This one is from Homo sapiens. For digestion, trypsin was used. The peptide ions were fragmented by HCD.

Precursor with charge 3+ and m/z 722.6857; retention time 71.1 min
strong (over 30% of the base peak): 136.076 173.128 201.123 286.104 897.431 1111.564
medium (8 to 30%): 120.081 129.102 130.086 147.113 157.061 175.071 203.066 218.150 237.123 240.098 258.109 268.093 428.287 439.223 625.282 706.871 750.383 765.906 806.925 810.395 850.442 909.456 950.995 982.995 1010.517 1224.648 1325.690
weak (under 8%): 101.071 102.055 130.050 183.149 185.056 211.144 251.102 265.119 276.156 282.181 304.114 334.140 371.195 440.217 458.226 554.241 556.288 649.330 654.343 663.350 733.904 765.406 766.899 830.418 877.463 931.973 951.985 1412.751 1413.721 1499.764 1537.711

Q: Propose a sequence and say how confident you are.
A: DSTYSLSSTLTLSK[Carbamidomethyl]ADYEK (90%)

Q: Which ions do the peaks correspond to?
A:
102.055 immonium E
129.102 y1-18
130.086 y1-17
136.076 immonium Y
147.113 y1
173.128 SL-28 internal
175.071 a2
185.056 b2-18
201.123 SL internal
203.066 b2
237.123 TY-28 internal
251.102 YS internal
265.119 TY internal
276.156 y2
286.104 b3-18
304.114 b3
439.223 y3
440.217 y7-18(2+)
554.241 y4
556.288 y9(2+)
625.282 y5
654.343 y11-18(2+)
663.350 y11(2+)
706.871 y12(2+)
750.383 y13(2+)
806.925 y14(2+)
810.395 y6
850.442 y15(2+)
897.431 y7
931.973 y16(2+)
1010.517 y8
1111.564 y9
1224.648 y10
1325.690 y11
1499.764 y13

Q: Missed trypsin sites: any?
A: The peptide contains none.

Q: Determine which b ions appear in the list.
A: b2 and b3.

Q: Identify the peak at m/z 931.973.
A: That peak, m/z 931.973, is y16(2+): the last 16 residues (YSLSSTLTLSKADYEK), charge 2+.

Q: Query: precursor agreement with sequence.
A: The deviation from the calculated m/z of 722.6865 is -1.1 ppm.